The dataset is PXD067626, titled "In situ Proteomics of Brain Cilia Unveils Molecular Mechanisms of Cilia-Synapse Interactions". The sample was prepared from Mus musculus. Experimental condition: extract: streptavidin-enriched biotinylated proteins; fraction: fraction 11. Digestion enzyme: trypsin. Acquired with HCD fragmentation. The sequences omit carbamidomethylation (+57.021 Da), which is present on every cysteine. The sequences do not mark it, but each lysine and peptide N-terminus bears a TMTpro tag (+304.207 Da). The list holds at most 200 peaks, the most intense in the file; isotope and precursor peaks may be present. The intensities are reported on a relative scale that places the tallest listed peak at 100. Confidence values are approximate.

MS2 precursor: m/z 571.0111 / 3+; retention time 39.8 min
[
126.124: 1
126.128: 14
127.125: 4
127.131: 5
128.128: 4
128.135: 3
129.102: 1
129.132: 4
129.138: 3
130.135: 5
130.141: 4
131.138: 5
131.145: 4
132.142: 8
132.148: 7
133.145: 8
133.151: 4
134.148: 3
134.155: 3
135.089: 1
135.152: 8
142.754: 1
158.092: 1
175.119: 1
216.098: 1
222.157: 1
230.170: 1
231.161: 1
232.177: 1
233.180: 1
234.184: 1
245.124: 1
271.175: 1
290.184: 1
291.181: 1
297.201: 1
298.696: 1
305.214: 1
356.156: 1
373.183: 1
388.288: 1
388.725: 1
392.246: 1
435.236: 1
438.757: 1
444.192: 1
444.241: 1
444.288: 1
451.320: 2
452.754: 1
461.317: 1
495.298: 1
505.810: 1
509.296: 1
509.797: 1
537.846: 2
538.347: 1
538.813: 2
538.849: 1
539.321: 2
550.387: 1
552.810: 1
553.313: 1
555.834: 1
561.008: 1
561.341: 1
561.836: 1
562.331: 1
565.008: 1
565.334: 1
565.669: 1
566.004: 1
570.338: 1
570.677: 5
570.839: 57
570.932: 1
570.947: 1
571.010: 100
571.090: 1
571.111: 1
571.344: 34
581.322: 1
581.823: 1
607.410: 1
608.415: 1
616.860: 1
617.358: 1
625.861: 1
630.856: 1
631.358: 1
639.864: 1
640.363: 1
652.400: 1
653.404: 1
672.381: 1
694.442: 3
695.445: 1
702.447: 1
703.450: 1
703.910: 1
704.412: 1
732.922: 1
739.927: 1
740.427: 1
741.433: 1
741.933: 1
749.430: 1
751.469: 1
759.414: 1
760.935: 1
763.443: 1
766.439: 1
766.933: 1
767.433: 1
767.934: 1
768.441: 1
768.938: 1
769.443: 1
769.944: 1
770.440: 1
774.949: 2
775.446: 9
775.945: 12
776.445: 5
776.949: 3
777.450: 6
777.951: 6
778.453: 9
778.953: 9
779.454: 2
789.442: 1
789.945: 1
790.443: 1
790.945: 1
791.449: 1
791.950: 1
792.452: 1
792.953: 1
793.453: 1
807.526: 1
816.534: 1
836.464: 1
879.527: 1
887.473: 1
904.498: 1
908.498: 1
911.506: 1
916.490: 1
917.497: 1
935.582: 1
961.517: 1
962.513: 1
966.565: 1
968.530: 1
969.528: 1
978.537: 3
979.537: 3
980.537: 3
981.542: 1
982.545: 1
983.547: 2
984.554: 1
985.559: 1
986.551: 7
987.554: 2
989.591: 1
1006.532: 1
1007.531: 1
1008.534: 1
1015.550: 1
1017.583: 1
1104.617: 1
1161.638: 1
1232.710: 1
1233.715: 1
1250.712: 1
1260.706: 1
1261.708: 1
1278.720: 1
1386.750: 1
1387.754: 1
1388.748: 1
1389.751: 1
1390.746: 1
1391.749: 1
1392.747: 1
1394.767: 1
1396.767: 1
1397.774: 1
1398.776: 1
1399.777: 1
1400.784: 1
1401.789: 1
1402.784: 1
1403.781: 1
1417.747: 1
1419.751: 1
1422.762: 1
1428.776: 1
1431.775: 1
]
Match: RPMSQISGVK
Confidence: 99%
PTMs: only the fixed ones | Bonds covered: 7 of 9 | From protein: 3',5'-cyclic-AMP phosphodiesterase 4D (Pde4d, Q01063)
Explained peaks: 571.010 = parent^3+, 571.344 = parent^3+ 13C, 126.128 = tag reporter, 135.152 = tag reporter, 132.142 = tag reporter, 133.145 = tag reporter, 132.148 = tag reporter, 131.138 = tag reporter, 130.135 = tag reporter, 127.131 = tag reporter, 130.141 = tag reporter, 129.132 = tag reporter, 131.145 = tag reporter, 127.125 = tag reporter, 128.128 = tag reporter, 133.151 = tag reporter, 134.148 = tag reporter, 129.138 = tag reporter, 134.155 = tag reporter, 128.135 = tag reporter, 694.442 = y4, 451.320 = y1, 607.410 = y3, 630.856 = b9^2+, 581.322 = b8^2+, 452.754 = b5^2+, 887.473 = b5-17, 1260.706 = b9, 1232.710 = y9-18, 552.810 = b7^2+, 509.296 = b6^2+, 565.008 = parent-18^3+, 1161.638 = b8, 989.591 = a6, 807.526 = y5, 1017.583 = b6, 904.498 = b5, 1104.617 = b7, 565.334 = parent-17^3+, 305.214 = intact tag, 461.317 = b1, 631.358 = b9^2+ 13C, 1250.712 = y9, 550.387 = y2, 672.381 = b3-17, 388.725 = b4^2+, 1261.708 = b9 13C, 759.414 = b4-17, 695.445 = y4 13C, 608.415 = y3 13C, 581.823 = b8^2+ 13C, 1233.715 = y9-18 13C, 231.161 = b1^2+, 126.124 = tag reporter, 444.241 = b5-17^2+, 625.861 = y9^2+, 935.582 = y6, 271.175 = b2-17^2+, 553.313 = b7^2+ 13C, 566.004 = parent-17^3+ 13C2, 565.669 = parent-17^3+ 13C, 509.797 = b6^2+ 13C